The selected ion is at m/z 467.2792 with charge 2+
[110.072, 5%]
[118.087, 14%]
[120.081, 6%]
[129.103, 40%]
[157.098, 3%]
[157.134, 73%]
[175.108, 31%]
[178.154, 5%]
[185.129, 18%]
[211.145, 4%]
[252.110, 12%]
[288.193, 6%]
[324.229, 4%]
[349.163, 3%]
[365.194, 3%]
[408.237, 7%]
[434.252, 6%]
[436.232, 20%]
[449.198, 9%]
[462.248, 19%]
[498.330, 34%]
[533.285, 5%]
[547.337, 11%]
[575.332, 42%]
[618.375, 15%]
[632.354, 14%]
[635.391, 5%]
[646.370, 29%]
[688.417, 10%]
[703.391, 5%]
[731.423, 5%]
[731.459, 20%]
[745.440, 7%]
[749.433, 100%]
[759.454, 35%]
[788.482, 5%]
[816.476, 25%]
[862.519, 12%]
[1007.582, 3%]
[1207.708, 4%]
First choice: ALGGHPLLGV [0.99]
Calculated mass: 932.5444 Da
Precursor error: -0.5 ppm
Protein's organism: Homo sapiens
Order not fixed by the main ion series: none
Interpreted peaks: 110.072 -> immonium H, 118.087 -> y1, 157.098 -> y2-H2O, 157.134 -> a2, 175.108 -> y2, 185.129 -> b2, 211.145 -> int PL, 252.110 -> int GGH, 288.193 -> y3, 324.229 -> int PLL, 349.163 -> int GGHP, 365.194 -> int LGGH, 408.237 -> a5, 436.232 -> b5, 498.330 -> y5, 533.285 -> b6, 618.375 -> a7, 635.391 -> y6, 646.370 -> b7, 731.459 -> a8, 749.433 -> y8, 759.454 -> b8, 788.482 -> a9, 816.476 -> b9, 862.519 -> y9

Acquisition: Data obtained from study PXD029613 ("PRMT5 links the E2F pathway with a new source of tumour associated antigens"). Organism of origin: Homo sapiens. Conditions of this sample: strain: HCT116; material: colon cancer cells. The spectra come from peptides that were not subjected to protease digestion. Recorded on Orbitrap Fusion Lumos.